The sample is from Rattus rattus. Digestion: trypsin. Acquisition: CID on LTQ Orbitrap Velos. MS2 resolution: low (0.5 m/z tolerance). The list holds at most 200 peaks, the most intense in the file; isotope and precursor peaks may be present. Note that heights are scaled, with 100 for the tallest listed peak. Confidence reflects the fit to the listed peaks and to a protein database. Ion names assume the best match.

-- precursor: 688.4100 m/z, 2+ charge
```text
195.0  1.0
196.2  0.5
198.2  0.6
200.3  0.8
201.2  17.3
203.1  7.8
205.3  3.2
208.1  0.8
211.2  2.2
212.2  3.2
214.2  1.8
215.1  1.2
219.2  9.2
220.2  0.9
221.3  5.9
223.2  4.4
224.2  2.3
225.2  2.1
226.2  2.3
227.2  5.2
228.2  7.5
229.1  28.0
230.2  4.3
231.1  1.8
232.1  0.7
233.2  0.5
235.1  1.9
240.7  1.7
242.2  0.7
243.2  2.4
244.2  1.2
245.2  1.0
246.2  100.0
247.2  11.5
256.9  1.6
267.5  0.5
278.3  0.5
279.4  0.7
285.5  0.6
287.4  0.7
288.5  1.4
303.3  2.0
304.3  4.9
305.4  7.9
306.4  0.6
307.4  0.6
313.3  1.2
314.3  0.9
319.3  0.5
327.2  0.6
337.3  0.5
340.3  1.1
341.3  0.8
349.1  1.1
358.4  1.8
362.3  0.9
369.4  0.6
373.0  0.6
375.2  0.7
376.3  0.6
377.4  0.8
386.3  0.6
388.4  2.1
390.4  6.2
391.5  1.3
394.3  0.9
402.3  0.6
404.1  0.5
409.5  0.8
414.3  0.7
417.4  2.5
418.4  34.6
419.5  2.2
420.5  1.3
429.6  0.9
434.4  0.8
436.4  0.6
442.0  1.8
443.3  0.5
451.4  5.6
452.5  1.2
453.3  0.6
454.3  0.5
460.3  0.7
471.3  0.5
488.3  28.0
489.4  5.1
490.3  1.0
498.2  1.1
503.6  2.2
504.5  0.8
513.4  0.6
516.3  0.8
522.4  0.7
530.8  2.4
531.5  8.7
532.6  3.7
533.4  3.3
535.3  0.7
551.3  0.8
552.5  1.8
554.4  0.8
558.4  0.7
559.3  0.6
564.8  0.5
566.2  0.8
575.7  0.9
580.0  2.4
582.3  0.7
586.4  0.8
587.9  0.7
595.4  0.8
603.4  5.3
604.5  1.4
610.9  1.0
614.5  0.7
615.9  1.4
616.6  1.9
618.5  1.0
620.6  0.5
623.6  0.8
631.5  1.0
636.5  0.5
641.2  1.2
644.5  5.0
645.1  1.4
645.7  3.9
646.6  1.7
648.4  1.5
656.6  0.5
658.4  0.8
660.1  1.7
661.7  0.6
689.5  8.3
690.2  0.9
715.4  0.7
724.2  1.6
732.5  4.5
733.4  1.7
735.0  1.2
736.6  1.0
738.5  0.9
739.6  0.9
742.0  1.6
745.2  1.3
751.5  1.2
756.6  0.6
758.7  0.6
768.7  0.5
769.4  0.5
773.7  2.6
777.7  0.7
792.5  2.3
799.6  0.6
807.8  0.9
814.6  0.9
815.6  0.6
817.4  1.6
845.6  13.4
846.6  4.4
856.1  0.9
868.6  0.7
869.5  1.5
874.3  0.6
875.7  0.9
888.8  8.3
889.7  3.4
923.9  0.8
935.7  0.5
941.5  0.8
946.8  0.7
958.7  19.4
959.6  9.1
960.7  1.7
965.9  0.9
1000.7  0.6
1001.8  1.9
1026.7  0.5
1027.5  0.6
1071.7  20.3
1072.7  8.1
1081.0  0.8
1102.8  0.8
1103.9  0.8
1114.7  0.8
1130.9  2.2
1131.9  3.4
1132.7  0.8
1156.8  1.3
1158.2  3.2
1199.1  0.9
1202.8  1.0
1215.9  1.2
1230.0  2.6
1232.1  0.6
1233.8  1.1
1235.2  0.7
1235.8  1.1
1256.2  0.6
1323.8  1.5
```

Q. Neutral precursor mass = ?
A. From (m/z − 1.00728) × 2 we get 1374.805 Da.

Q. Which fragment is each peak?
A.
246.2,y2
488.3,y4
603.4,y5
732.5,y6
845.6,y7
958.7,y8
418.4,b1
531.5,b2
644.5,b3
773.7,b4
888.8,b5
1130.9,b7
228.2,y2-H2O
229.1,y2-NH3
390.4,a1
503.6,a2
419.5,b1 13C
489.4,y4 13C
532.6,b2 13C
604.5,y5 13C
733.4,y6 13C
846.6,y7 13C
889.7,b5 13C
959.6,y8 13C

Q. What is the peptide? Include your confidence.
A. (itraq8)-LLIEDLEAR [0.99]

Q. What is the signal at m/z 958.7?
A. You are looking at y8 at m/z 958.7, which corresponds to the last 8 residues (LIEDLEAR), charge 1+.